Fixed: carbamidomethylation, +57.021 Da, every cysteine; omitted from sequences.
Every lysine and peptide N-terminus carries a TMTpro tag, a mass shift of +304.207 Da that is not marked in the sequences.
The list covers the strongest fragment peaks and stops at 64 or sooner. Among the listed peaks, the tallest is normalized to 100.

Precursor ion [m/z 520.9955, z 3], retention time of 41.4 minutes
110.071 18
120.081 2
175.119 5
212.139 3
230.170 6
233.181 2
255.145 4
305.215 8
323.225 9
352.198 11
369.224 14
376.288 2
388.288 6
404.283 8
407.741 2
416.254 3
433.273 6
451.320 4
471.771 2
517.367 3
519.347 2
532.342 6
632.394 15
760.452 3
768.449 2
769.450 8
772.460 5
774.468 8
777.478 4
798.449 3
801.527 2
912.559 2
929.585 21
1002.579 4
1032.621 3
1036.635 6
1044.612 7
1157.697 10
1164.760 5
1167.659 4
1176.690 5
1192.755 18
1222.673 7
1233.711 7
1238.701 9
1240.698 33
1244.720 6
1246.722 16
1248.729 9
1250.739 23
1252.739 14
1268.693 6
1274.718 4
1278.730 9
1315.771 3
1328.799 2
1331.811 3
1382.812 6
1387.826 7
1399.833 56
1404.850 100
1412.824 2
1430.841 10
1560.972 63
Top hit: VLDQKPPR
Posterior probability: 0.99
Could also be: n/a
Mods: only the fixed ones; Elemental formula: C58[13C]14H123N15[15N]4O18; Mass error: +0.1 ppm; Cleavages seen: 6 of 7; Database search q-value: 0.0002
Fragment ions: 175.12 y(1)+, 255.15 y(2)-NH3+, 305.22 tag ion, 352.20 y(3)-NH3+, 369.22 y(3)+, 376.29 a(1)+, 404.28 b(1)+, 517.37 b(2)+, 632.39 b(3)+, 760.45 b(4)+, 801.53 y(4)+, 912.56 y(5)-NH3+, 929.59 y(5)+, 1044.61 y(6)+, 1157.70 y(7)+, 1164.76 a(5)+, 1192.76 b(5)+, 1560.97 p+

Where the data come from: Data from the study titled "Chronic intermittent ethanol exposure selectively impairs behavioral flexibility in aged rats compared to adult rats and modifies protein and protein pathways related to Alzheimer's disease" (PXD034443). Organism: Rattus norvegicus. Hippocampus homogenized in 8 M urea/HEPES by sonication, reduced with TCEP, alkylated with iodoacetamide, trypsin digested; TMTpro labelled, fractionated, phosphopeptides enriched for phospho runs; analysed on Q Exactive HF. Sample conditions: material: hippocampus; time: young adult (8 weeks old at start); tmt mix: ethanol gavage and water gavage rats; fraction: 11. For digestion, trypsin was used. Mass spectrometer: Q Exactive HF.